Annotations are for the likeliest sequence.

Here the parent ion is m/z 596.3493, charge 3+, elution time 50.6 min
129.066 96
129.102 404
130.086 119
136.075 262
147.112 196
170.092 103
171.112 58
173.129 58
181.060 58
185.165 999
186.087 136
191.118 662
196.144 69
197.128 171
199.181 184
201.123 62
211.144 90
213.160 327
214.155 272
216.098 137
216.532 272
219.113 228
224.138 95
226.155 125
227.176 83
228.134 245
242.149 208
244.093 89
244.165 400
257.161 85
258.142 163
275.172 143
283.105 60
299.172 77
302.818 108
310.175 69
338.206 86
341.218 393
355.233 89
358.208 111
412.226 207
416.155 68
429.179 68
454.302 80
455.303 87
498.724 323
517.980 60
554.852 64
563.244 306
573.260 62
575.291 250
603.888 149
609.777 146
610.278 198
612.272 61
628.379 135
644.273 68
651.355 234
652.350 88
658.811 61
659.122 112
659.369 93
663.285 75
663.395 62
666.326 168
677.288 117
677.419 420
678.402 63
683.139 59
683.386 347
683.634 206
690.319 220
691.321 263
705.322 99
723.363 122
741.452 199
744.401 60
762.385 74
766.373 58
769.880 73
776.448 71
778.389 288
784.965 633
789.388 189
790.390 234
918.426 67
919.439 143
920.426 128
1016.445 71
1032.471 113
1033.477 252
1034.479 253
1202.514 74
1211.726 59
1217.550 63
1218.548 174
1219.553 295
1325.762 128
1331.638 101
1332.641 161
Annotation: 147.112 y1, 244.165 y2, 358.208 y3, 628.379 y6, 603.888 y11^2, 677.419 y12^2, 784.965 y14^2, 219.113 b2, 129.102 y1-H2O, 130.086 y1-NH3, 226.155 y2-H2O, 776.448 y14-NH3^2, 191.118 a2
Top candidate: AFSQFVRPLIAAKNPK (prob. 99%)
PTMs: none | Molecular formula: C84H135N23O20 | Share of listed intensity explained: 22% | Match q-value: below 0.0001 | Taxon: Mus musculus
Probable second peptide in the scan: IVQLLGQNEVDYHQK/3 at m/z 595.32, with 213.160 b2, 275.172 y2, 341.218 b3, 412.226 y3, 454.302 b4, 575.291 y4, 690.319 y5, 789.388 y6, 918.426 y7, 1032.471 y8, 1217.550 y10

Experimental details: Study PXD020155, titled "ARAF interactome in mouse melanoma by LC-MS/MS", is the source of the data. The sample under study is from Mus musculus. Conditions of this sample: strain: NRAS-mutated mouse melanoma cells; material: cultured melanoma cells; medium: HAM F-12 with 10% fetal bovine serum; extract: anti-ARAF immunoprecipitation, on-bead tryptic digest. Proteolysis: trypsin. Fragmentation: HCD; instrument: Q Exactive HF-X.